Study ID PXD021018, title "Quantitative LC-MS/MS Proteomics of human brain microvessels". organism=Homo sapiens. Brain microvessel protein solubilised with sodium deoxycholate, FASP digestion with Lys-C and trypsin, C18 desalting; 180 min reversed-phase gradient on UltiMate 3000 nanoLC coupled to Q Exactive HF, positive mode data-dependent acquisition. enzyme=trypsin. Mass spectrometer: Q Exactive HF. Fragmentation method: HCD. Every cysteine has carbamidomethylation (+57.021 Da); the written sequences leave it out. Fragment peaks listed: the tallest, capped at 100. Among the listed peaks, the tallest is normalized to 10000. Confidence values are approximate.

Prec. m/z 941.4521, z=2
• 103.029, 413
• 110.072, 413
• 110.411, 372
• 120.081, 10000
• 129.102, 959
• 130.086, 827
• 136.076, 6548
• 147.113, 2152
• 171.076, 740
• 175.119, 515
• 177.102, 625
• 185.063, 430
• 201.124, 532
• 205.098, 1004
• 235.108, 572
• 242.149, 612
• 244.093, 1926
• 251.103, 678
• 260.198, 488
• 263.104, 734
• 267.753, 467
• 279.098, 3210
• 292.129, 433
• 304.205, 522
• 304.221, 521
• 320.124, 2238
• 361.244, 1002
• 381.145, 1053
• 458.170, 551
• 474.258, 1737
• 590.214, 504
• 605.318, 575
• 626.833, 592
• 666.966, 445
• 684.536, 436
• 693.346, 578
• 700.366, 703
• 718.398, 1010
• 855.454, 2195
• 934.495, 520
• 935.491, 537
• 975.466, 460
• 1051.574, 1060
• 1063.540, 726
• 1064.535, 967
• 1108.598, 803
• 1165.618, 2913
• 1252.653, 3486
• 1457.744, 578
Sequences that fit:
#1 YDFGFSGGPVHLEDTLK [firm]
Precursor neutral mass: 1880.890 Da
Termini: one end was not made by the enzyme
Order taken from the database: Y1-D2, F3-G4, P9-V10, E13-D14
Ions assigned:
- y1, 147.113
- y2, 260.198
- y3, 361.244
- y5, 605.318
- y6, 718.398
- y7, 855.454
- y9, 1051.574
- y10, 1108.598
- y11, 1165.618
- y12, 1252.653
- y12++, 626.833
- y13++, 700.366
- b2, 279.098
- y1-H2O, 129.102
- y1-NH3, 130.086
- a2, 251.103
- internal FG-CO, 177.102
- internal FG, 205.098
- internal FS, 235.108
- internal DF, 263.104
- internal GFS, 292.129
- internal DFG, 320.124
- Imm-H, 110.072
- Imm-F, 120.081
- Imm-Y, 136.076